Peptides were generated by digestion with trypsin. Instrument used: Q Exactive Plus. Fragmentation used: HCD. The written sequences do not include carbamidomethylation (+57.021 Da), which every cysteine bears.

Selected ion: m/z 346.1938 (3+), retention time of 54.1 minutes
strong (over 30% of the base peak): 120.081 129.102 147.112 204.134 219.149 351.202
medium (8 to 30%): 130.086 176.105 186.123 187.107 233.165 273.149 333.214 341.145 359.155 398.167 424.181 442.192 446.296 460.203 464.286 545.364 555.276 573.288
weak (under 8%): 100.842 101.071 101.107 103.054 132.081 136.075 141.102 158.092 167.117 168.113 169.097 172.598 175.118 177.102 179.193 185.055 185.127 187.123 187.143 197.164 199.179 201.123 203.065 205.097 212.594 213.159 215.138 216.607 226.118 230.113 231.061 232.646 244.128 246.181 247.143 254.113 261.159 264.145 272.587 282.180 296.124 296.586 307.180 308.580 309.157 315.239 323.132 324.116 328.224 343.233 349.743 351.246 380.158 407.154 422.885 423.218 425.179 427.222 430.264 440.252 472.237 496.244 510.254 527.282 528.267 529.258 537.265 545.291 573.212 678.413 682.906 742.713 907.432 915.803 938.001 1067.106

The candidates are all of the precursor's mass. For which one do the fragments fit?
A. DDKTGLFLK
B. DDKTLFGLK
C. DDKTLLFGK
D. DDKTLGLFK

C
Matched b and y ions: 6 for A, 8 for B, 11 for C and 9 for D.

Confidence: 99%
Interpreted peaks:
120.081 imm(F)
204.134 y2
351.202 y3
129.102 y1-H2O
147.112 y1
130.086 y1-NH3
460.203 b4
186.123 y2-H2O
573.288 b5
555.276 b5-H2O
442.192 b4-H2O
464.286 y4
359.155 b3
176.105 y3^2
341.145 b3-H2O
233.165 int LF-CO
187.107 y2-NH3
545.291 a5
205.097 int FG
203.065 a2
232.646 y4^2
343.233 int KTL
101.107 imm(K)
177.102 int FG-CO
231.061 b2
215.138 int TL
244.128 int DK
678.413 y6
187.143 int TL-CO
261.159 int LF
328.224 int TLL